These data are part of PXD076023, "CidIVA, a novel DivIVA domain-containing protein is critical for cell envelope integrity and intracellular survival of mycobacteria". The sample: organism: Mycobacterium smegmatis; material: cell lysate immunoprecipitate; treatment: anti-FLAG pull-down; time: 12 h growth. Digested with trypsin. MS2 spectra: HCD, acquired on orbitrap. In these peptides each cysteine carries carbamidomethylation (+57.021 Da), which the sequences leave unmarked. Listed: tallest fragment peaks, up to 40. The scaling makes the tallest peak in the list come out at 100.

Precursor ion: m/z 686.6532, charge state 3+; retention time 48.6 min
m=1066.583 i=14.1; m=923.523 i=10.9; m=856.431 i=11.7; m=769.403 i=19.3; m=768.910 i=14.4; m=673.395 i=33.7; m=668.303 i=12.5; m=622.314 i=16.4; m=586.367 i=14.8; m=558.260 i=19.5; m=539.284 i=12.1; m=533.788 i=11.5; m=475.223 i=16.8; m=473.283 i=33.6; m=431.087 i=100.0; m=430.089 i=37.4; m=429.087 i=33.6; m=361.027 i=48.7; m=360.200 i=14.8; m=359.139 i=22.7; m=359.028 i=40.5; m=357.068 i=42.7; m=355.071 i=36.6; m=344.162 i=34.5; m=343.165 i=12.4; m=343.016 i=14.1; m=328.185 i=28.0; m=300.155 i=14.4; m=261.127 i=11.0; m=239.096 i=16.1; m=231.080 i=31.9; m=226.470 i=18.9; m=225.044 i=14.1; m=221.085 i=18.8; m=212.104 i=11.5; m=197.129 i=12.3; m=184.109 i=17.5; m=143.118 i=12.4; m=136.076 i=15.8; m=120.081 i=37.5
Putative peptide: AVEMFYDDDADLSIIQGR
Match confidence: very likely
Lower-ranked matches: nothing close
Modified residues: none
Share of listed intensity explained: 19%
Measured neutral mass: 2056.938 Da
Residues the ladder does not order: A1-E3, M4-L12, Q16-R18
Labelled peaks: imm. F 120.081, imm. Y 136.076, a2 143.118, b3 300.155, y3 360.200, y4 473.283, y5 586.367, y6 673.395